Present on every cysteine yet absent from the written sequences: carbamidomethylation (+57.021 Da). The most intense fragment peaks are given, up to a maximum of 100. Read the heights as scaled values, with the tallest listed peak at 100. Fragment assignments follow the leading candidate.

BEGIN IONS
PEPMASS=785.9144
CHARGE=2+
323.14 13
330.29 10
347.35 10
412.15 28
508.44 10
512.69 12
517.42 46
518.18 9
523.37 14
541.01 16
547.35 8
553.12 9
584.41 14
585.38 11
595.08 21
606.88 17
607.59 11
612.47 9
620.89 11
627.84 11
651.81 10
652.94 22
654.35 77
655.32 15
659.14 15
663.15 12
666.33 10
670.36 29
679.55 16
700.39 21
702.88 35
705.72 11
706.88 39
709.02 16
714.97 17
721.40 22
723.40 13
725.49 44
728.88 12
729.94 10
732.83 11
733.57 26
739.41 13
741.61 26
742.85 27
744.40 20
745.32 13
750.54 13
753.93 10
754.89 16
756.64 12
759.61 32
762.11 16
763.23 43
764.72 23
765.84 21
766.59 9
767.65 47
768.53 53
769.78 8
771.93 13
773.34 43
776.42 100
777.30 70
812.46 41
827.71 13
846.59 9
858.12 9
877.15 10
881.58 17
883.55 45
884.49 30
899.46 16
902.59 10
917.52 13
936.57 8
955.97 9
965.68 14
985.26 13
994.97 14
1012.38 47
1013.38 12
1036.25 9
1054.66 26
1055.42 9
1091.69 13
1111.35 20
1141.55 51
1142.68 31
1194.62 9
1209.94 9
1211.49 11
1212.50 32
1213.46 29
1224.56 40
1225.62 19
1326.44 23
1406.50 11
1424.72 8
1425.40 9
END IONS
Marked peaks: y3 = 347.35; b5-H2O = 412.15; y5 = 517.42; y12^2+ = 606.88; y6 = 654.35; y6 isotope = 655.32; b7-H2O = 670.36; y14^2+ = 706.88; y7 = 725.49; precursor-H2O^2+ = 776.42; y8 = 812.46; y9 = 883.55; y9 isotope = 884.49; b10-H2O = 899.46; b10 = 917.52; y10 = 1012.38; y10 isotope = 1013.38; b11 = 1054.66; b12 = 1111.35; y11 = 1141.55; y11 isotope = 1142.68; y12 = 1212.50; y12 isotope = 1213.46; b13 = 1224.56; b13 isotope = 1225.62; b15 = 1424.72
Possible identities:
1) SASIAEEASAHGLTVK 99%
Calculated mass: 1569.7999 Da | Intensity explained: 41% | Backbone bonds with an ion: 12 of 15 | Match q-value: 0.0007 | Protein's organism: Serendipita vermifera | Neutral mass: 1569.814 Da | Stretches of unproven order: S1-A2, S3-I4, T14-V15

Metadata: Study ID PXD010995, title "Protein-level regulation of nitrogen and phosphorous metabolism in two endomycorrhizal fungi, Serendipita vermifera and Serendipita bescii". Sample: Serendipita vermifera MAFF 305830. Sample details: method: 2D LC-MS/MS, LTQ Orbitrap. The enzyme used for digestion was trypsin. Fragment tolerance: 0.5 m/z.